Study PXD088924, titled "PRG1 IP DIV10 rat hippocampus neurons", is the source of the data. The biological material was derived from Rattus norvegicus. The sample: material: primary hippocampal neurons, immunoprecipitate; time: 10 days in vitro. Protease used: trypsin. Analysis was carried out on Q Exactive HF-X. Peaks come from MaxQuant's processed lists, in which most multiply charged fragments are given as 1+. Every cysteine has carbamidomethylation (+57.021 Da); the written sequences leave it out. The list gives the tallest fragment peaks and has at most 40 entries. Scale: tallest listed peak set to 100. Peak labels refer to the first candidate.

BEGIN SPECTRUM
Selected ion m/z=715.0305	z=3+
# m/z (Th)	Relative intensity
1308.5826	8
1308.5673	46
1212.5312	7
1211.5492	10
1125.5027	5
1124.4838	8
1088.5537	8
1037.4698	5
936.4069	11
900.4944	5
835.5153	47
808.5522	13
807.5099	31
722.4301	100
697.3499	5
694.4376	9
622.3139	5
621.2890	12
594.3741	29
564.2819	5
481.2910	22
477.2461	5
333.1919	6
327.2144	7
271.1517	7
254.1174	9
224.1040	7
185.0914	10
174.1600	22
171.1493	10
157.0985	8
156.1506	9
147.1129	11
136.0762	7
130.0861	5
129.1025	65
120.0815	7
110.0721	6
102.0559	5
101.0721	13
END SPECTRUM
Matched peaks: 147.1129 y1 +K, 333.1919 y2 +W, 477.2461 y4 +GS, 564.2819 y5 +S, 936.4069 y9, 1124.4838 y11 +ST, 1308.5673 y13 +PS, 271.1517 b2 +NR, 481.2910 b4 +PI, 594.3741 b5 +I, 722.4301 b6 +Q, 835.5153 b7 +I, 129.1025 y1-H2O, 130.0861 y1-NH3, 694.4376 a6, 157.0985 internal PS-CO, 185.0914 internal PS, 101.0721 imm Q, 102.0559 imm E
Peptide: NRPIIQIPSSTEGEGSGSWK [very strong]
Chemical formula: C92H147N27O32
Backbone bonds with an ion: 11 of 19
Protein match: Phospholipid phosphatase-related protein type 4 (Plppr4, Q7TMB7)
Position in protein: 632-651
Termini: one end was not made by the enzyme
Order not shown by the fragments: N1-R2, P3-I4, P8-S9, S10-T11, E12-G15, G17-S18